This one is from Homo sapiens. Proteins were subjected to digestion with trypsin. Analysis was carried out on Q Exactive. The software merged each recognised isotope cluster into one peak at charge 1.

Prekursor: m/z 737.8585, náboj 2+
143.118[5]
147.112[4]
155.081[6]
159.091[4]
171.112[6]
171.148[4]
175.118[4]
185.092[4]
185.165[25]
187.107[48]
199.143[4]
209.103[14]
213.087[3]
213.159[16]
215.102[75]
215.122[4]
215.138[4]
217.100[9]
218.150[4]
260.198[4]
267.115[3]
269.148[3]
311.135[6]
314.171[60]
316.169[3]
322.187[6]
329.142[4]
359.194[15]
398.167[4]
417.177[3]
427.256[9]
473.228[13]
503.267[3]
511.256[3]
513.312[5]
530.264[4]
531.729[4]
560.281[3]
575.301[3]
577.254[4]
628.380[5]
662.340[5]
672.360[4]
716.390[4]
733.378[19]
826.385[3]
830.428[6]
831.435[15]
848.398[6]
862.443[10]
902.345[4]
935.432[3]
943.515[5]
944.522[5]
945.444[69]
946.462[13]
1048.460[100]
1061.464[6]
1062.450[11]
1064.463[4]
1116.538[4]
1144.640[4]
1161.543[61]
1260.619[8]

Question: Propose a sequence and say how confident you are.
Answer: DVVICPDASLEDAK - 0.99

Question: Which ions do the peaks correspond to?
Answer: 147.112 (y1), 171.148 (internal-VV-28), 185.092 (internal-PD-28), 185.165 (internal-VI-28), 187.107 (a2), 199.143 (internal-VV), 213.087 (internal-PD), 213.159 (internal-VI), 215.102 (b2), 217.100 (internal-IC), 218.150 (y2), 314.171 (b3), 316.169 (internal-VIC), 427.256 (b4), 473.228 (y9(2+)), 530.264 (b5), 575.301 (y5), 662.340 (y6), 733.378 (y7), 848.398 (y8), 945.444 (y9), 1048.460 (y10), 1161.543 (y11), 1260.619 (y12)

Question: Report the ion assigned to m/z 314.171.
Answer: The ion b3 accounts for m/z 314.171: the first 3 residues (DVV), charge 1+.

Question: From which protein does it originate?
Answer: Parkinson disease protein 7 (PARK7, Q99497), residues 49 to 62.

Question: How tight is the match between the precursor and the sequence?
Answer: m/z (calc) = 737.8583; error = +0.2 ppm.

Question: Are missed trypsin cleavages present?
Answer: No, none.